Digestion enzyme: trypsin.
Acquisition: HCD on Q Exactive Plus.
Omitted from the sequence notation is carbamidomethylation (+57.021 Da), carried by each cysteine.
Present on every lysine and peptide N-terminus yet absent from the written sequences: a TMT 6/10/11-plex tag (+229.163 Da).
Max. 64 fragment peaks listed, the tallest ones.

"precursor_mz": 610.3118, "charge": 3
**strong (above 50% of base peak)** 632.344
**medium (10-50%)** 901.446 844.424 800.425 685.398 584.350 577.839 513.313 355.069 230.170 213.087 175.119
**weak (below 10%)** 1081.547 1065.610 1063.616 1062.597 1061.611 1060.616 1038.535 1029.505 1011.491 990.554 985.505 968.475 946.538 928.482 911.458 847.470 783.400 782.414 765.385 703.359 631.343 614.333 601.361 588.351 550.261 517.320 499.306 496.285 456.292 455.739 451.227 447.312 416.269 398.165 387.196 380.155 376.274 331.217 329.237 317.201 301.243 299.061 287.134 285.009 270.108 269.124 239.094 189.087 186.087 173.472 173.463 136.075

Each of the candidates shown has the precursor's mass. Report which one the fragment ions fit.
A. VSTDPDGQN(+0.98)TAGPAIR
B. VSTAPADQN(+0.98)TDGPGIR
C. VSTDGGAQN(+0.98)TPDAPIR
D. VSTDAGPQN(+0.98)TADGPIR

A, i.e. VSTDPDGQN(+0.98)TAGPAIR. How many b and y ions match? 15 for A, 8 for B, 6 for C and 7 for D.

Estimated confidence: 0.99
Fragment assignments: 175.119 [y1] | 456.292 [y4] | 513.313 [y5] | 584.350 [y6] | 685.398 [y7] | 800.425 [y8] | 928.482 [y9] | 985.505 [y10] | 329.237 [b1] | 416.269 [b2] | 517.320 [b3] | 632.344 [b4] | 844.424 [b6] | 901.446 [b7] | 1029.505 [b8] | 496.285 [y5-NH3] | 782.414 [y8-H2O] | 783.400 [y8-NH3] | 911.458 [y9-NH3] | 455.739 [y9-H2O++] | 968.475 [y10-NH3] | 499.306 [b3-H2O] | 614.333 [b4-H2O] | 1011.491 [b8-H2O] | 301.243 [a1] | 186.087 [int GQ] | 189.087 [int ST] | 213.087 [int DP] | 270.108 [int PDG] | 398.165 [int PDGQ] | 230.170 [tag ion]